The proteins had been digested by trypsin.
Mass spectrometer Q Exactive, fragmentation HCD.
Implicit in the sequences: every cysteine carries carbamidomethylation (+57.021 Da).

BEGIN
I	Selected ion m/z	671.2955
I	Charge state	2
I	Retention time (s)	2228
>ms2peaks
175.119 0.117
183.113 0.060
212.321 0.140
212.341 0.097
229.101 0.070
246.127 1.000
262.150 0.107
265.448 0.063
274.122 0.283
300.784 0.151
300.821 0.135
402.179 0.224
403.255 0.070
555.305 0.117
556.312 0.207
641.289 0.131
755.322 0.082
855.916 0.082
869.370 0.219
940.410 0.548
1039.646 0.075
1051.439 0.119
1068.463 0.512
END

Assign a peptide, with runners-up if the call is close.
CLQANNYSESR, probability 99%

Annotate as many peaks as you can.
175.12 → y_1
246.13 → a_2
262.15 → y_2
274.12 → b_2
402.18 → b_3
641.29 → y_5
755.32 → y_6
869.37 → y_7
940.41 → y_8
1051.44 → y_9-NH3
1068.46 → y_9

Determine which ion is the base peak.
m/z 246.127 represents a_2, namely the first 2 residues (CL), charge 1+, minus CO.

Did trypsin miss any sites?
Zero.

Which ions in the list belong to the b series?
b2 and b3.

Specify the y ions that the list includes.
y1, y2, y5, y6, y7, y8 and y9.